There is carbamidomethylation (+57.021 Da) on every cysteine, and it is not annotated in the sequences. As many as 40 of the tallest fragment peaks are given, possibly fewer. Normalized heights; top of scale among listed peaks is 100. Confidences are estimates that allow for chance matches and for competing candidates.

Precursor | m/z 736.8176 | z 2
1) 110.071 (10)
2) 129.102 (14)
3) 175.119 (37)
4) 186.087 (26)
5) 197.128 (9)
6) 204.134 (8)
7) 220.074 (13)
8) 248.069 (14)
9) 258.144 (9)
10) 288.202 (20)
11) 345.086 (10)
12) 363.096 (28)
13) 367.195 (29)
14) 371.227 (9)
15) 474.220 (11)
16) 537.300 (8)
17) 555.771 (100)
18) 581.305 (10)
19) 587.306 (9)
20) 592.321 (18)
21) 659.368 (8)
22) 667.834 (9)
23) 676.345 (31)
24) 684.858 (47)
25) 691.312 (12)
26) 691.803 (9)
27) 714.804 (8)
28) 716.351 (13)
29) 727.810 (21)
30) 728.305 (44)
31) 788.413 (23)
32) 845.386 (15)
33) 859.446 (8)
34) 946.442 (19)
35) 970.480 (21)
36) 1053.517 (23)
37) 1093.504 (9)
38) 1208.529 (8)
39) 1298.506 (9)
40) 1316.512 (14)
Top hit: CSDFTEEICRR - 0.90
Mods: only the fixed ones
Chemical formula: C58H93N19O22S2
Mass error: +1.5 ppm
Explained intensity: 52%
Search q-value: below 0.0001
Species: Mus musculus
Residues the ladder does not order: C1-S2, F4-E6, E7-R10
Fragment ions: y1 at 175.119, a2 at 220.074, b2 at 248.069, b3-H2O at 345.086, b3 at 363.096, y5^2 at 367.195, y3-NH3 at 474.220, y8^2 at 555.771, y4-NH3 at 587.306, y5-NH3 at 716.351, prec-H2O^2 at 727.810, prec-NH3^2 at 728.305, y6-NH3 at 845.386, y7-NH3 at 946.442, y8-NH3 at 1093.504, y9-NH3 at 1208.529, b10 at 1298.506

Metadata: Sample organism: Mus musculus. The protease here was trypsin. Instrument used: Q Exactive HF. Fragmentation used: HCD.